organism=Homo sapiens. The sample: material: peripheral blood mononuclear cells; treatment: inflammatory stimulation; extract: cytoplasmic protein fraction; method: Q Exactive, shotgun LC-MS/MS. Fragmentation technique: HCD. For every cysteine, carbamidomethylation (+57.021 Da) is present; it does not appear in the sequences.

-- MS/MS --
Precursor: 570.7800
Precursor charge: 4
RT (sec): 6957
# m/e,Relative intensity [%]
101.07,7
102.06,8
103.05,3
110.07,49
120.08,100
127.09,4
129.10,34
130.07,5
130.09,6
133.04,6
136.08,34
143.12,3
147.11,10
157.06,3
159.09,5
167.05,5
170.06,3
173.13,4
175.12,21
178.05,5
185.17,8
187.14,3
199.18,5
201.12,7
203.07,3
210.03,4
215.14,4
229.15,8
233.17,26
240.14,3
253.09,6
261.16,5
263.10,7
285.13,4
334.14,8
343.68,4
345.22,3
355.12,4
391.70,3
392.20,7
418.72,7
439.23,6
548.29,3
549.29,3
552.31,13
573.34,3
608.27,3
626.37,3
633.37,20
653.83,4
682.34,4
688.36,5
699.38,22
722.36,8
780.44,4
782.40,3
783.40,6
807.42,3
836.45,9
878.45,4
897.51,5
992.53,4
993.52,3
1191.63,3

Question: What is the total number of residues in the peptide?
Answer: A total of 20 residues.

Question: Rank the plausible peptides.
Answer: {"FLSDCTIHDGAAGVHFIYTR": "confident"}

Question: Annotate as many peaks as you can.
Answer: 110.07: Imm-H | 120.08: Imm-F | 133.04: Imm-C(cam) | 136.08: Imm-Y | 173.13: internal LS-CO | 175.12: y1 | 187.14: internal TI-CO | 201.12: internal LS | 203.07: internal SD | 215.14: internal TI | 233.17: a2 | 253.09: internal HD | 261.16: b2 | 285.13: internal HF | 418.72: y6²⁺ | 439.23: y3 | 552.31: y4 | 653.83: y12²⁺ | 699.38: y5 | 722.36: y13²⁺ | 836.45: y6 | 992.53: y8 | 1191.63: y11

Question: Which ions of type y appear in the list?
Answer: y1, y3, y4, y5, y6, y8, y11, y12 and y13.

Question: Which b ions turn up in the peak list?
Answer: b2.

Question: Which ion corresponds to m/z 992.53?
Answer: m/z 992.53 is assigned as y8, that is, the last 8 residues (GVHFIYTR), charge 1+.

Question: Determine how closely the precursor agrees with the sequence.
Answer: Error +5.1 ppm vs. calculated m/z 570.7771.